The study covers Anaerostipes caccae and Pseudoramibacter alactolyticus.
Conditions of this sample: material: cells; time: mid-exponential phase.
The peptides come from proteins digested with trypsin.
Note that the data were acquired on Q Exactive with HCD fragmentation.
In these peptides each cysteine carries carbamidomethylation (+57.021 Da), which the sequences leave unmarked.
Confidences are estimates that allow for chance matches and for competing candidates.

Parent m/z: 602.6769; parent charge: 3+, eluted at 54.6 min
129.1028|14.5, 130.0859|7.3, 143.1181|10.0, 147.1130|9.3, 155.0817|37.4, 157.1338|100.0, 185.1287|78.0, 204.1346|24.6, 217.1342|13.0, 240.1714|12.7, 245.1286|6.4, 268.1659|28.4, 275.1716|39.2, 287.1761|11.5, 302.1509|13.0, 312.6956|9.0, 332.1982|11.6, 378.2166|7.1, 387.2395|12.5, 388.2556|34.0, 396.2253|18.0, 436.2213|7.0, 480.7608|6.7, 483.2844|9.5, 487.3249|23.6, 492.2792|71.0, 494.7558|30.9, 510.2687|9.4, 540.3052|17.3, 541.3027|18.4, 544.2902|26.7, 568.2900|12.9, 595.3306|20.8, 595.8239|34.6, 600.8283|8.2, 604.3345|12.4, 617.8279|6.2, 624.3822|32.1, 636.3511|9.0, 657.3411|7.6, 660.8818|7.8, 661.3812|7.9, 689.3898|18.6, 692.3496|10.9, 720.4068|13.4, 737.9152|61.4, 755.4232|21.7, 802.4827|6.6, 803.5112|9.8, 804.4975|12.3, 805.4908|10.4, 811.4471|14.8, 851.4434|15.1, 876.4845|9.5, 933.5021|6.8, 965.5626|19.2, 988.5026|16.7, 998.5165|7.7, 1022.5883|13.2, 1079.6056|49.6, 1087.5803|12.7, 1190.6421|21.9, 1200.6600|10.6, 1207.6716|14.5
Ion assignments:
mz,ion
157.1338,a2
185.1287,b2
492.2792,y15^3
737.9152,y15^2
1079.6056,y11
275.1716,y3
155.0817,PG internal
595.8239,y12-NH3^2
388.2556,y4
624.3822,y6
268.1659,PGI internal
204.1346,y2
487.3249,y5
1190.6421,y12-NH3
755.4232,y7
965.5626,y9
689.3898,y14^2
541.3027,y16^3
396.2253,PGIQ internal
540.3052,y11^2
811.4471,y16^2
129.1028,y1-H2O
1207.6716,y12
1022.5883,y10
302.1509,FPG internal
217.1342,FP-CO internal
604.3345,y12^2
332.1982,b3
483.2844,y9^2
510.2687,PGIQGG internal
147.1130,y1
312.6956,y6^2
661.3812,y13^2 isotope
660.8818,y13^2
130.0859,y1-NH3
378.2166,y7^2
245.1286,FP internal
Call: AIFPGIQGGPLMHVIAGK (confidence 99%)
Mods: none
Chemical formula: C84H136N22O20S
Measured neutral mass: 1805.009 Da
Order not shown by the fragments: A1-I2, P10-L11